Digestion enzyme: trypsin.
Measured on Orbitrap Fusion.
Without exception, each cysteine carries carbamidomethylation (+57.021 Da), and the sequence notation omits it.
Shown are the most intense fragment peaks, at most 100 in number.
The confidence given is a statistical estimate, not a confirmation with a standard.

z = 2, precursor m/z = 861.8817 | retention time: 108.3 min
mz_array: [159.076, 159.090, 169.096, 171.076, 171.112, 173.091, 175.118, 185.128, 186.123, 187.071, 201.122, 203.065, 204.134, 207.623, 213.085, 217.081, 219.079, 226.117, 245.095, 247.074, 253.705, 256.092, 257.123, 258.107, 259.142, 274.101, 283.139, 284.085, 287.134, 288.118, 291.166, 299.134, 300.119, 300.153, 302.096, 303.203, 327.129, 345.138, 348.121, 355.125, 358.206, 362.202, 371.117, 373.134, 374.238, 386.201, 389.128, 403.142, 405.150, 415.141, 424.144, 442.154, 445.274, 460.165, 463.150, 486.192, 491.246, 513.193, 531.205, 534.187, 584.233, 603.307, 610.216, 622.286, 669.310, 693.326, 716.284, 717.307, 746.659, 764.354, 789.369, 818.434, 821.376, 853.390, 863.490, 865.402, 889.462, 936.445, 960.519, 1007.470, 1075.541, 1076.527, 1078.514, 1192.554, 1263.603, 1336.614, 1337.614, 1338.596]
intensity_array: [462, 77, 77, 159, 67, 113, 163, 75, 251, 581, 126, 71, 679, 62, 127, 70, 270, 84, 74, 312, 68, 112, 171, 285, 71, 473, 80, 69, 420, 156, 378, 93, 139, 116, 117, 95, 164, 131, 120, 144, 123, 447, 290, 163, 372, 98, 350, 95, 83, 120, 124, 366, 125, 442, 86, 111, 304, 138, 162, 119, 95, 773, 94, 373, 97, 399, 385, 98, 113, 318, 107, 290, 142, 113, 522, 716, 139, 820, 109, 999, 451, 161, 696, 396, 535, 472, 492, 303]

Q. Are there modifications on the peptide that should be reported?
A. No modifications to list.

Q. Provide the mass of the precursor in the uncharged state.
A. 1721.749 Da, from (m/z − 1.00728) × 2.

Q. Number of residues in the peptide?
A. It has 19 residues.

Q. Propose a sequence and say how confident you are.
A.
- DASDAANAAATAAMEASGK: secure

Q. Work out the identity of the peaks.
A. 159.076 = a2, 173.091 = internal AT, 186.123 = y2-H2O, 187.071 = b2, 203.065 = internal SD, 204.134 = y2, 256.092 = b3-H2O, 257.123 = internal AAN, 258.107 = internal DAA, 274.101 = b3, 288.118 = internal EAS, 291.166 = y3, 345.138 = internal ASDA, 362.202 = y4, 371.117 = b4-H2O, 389.128 = b4, 442.154 = b5-H2O, 460.165 = b5, 491.246 = y5, 513.193 = b6-H2O, 531.205 = b6, 622.286 = y6, 693.326 = y7, 716.284 = b8, 764.354 = y8, 865.402 = y9, 936.445 = y10, 1007.470 = y11, 1078.514 = y12, 1192.554 = y13, 1263.603 = y14

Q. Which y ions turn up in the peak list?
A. y2, y3, y4, y5, y6, y7, y8, y9, y10, y11, y12, y13 and y14.

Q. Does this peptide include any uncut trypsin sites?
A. None were missed.

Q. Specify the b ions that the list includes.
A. b2, b3, b4, b5, b6 and b8.